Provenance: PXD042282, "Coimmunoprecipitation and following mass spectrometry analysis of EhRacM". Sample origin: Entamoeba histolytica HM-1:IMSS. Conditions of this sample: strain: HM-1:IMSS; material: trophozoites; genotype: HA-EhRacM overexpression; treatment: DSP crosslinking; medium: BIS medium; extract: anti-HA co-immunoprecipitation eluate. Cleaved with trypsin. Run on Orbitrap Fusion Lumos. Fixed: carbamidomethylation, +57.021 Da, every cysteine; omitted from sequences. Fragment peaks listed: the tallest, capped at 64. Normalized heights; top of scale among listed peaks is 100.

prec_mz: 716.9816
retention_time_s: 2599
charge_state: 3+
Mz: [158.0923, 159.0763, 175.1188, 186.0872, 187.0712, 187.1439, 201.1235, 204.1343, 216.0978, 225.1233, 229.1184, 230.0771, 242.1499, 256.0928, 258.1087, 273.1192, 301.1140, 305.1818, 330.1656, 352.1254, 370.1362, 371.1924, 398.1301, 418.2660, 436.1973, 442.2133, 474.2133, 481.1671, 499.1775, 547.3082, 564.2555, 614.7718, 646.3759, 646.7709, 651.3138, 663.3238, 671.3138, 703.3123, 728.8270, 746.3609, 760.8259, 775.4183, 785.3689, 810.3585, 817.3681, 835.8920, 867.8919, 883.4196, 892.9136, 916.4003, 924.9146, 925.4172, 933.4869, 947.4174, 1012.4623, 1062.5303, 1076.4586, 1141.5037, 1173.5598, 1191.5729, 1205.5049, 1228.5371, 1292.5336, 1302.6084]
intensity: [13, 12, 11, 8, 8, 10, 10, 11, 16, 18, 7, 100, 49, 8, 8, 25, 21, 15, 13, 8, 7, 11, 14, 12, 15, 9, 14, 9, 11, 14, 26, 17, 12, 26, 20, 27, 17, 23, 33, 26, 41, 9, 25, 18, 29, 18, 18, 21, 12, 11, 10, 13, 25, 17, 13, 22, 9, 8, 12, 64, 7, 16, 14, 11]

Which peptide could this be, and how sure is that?
1. GGDANTLDLSEEHM[+15.9949]VQCTR - confident, 99%

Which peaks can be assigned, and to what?
158.09 [y1-NH3], 159.08 [internal-DA-CO], 175.12 [y1], 186.09 [internal-AN], 187.07 [internal-DA], 201.12 [internal-LS], 216.10 [internal-NT], 229.12 [internal-LD], 230.08 [b3], 273.12 [a4], 301.11 [b4], 330.17 [internal-TLD], 398.13 [b5-NH3], 436.20 [y3], 442.21 [y7-CH4SO++], 474.21 [y7++], 499.18 [b6-NH3], 564.26 [y4], 614.77 [y10-CH4SO++], 646.77 [y10++], 663.32 [y5], 671.31 [y11-CH4SO++], 703.31 [y11++], 728.83 [y12-CH4SO++], 746.36 [y6-CH4SO], 760.83 [y12++], 785.37 [y13-CH4SO++], 810.36 [y6], 817.37 [y13++], 835.89 [y14-CH4SO++], 867.89 [y14++], 883.42 [y7-CH4SO], 892.91 [y15-CH4SO++], 916.40 [y15-NH3++], 924.91 [y15++], 925.42 [y15++ isotope], 947.42 [y7], 1012.46 [y8-CH4SO], 1076.46 [y8], 1141.50 [y9-CH4SO], 1205.50 [y9], 1228.54 [y10-CH4SO], 1292.53 [y10]

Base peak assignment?
m/z 230.0771 is labelled b3, which refers to the first 3 residues (GGD), charge 1+.